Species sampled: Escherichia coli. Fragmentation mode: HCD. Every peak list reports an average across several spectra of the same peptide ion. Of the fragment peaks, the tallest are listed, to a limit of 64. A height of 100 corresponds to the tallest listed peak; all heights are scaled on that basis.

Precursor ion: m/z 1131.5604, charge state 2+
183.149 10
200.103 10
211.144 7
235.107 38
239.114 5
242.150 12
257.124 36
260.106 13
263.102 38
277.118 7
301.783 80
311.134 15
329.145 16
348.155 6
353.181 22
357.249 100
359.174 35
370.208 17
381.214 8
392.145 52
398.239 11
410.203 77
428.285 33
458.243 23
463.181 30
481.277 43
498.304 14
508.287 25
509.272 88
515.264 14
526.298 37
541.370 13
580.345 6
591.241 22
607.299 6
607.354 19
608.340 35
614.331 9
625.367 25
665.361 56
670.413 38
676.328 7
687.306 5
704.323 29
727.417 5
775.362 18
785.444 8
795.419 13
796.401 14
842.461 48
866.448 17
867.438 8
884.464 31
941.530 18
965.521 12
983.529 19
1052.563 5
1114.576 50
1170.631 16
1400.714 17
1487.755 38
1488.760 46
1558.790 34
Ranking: {"DFEAQLASTETQVGN(deam)ELAPLK": 0.99}
Mods: deamidation on N15 | Elemental formula: C98H156N24O37 | Bonds covered: 15 of 20 | Organism: Escherichia coli
Peak assignments: [(235.107, "a2"), (263.102, "b2"), (311.134, "internal EAQ-H2O"), (329.145, "internal EAQ"), (348.155, "internal FEA"), (357.249, "y3"), (392.145, "b3"), (428.285, "y4"), (463.181, "b4"), (541.370, "y5"), (591.241, "b5"), (670.413, "y6"), (676.328, "a6"), (704.323, "b6"), (775.362, "b7"), (785.444, "y7"), (842.461, "y8"), (941.530, "y9"), (1052.563, "y10-NH3"), (1170.631, "y11"), (1400.714, "y13"), (1487.755, "y14"), (1488.760, "y14 isotope"), (1558.790, "y15")]